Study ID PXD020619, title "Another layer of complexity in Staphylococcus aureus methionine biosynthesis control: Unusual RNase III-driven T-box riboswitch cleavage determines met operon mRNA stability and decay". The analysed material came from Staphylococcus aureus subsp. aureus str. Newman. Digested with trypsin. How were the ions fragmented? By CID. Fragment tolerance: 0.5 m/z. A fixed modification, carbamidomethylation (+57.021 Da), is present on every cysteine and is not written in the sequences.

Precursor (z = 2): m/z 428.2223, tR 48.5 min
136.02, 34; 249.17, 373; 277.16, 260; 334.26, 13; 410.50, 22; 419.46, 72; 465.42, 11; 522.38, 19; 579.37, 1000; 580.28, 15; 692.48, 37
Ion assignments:
mz,ion
522.38,y5
579.37,y6 +G
277.16,b2 +YL
334.26,b3 +G
249.17,a2
419.46,precursor-H2O 2+
580.28,y6 isotope
Peptide: YLGGFNGK
Assignment confidence: 0.99
Modified residues: none | Molecular formula: C40H58N10O11 | Backbone bonds with an ion: 2 of 7 | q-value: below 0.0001 | Residues the ladder does not order: Y1-L2, G4-K8